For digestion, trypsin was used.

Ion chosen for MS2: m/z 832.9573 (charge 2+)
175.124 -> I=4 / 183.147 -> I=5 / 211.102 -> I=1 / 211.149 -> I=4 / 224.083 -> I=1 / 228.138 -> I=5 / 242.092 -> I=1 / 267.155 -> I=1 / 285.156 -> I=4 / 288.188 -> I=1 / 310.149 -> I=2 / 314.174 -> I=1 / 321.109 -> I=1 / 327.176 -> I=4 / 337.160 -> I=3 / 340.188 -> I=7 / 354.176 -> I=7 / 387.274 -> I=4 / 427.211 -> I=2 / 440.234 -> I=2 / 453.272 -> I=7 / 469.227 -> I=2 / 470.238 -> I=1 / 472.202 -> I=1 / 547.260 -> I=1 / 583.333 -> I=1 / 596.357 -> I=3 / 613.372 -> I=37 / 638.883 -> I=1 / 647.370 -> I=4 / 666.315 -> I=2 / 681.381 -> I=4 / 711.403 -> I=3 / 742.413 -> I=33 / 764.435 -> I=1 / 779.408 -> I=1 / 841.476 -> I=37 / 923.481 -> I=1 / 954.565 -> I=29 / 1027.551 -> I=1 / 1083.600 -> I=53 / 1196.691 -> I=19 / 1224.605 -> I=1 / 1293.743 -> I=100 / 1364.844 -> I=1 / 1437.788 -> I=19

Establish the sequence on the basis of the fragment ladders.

Precursor m/z = 832.9573, charge = 2+, neutral mass = 1663.900 Da.

y fragments, read from the C-terminus, starting with one water and one proton (19.018):
y1 175.124: +156.106 = R
y3 387.274: +212.150 = possibly L/I + V (order not shown)
y5 613.372: +226.098 = possibly E + P (order not shown)
y6 742.413: +129.041 = E
y7 841.476: +99.063 = V
y8 954.565: +113.089 = L/I
y9 1083.600: +129.035 = E
y10 1196.691: +113.091 = L/I
y11 1293.743: +97.052 = P
y13 1437.788: +144.045 = possibly G + S (order not shown)
Remainder from the last y ion to MH+: 227.12 = possibly A + R, or L/I + N, or Q + V (order not shown)

Stepping through the b ions from the N-terminus, beginning from a proton (1.007):
b2 228.138: +227.131 = possibly A + R, or L/I + N, or Q + V (order not shown)
b3 285.156: +57.018 = G
b5 469.227: +184.071 = possibly P + S (order not shown)

Joining the ladders at b 285.156 and y 1293.743: 87.02 = S

Sequence with mass gaps: (227.131 Da)GSPLELVE(226.098 Da)(212.150 Da)R. Read L as L or I.

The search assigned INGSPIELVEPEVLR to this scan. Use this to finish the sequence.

- IN: calculated 227.127, observed 227.131
- PE: calculated 226.095, observed 226.098
- VL: calculated 212.152, observed 212.150
Peptide mass: 1663.914 Da (calculated).

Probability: 99%
What each peak is: y11 at 1293.743, y9 at 1083.600, y7 at 841.476, y5 at 613.372, y6 at 742.413, y8 at 954.565, y10 at 1196.691, y13 at 1437.788, int PIEL at 453.272, int PIE at 340.188, b4-H2O at 354.176, b2 at 228.138, b3 at 285.156, int PIELVE at 681.381, y11 2+ at 647.370, y3 at 387.274, y1 at 175.124, y5-NH3 at 596.357, b5 at 469.227, b3-H2O at 267.155, y11-NH3 2+ at 638.883, b5 M+1 at 470.238, b2-NH3 at 211.102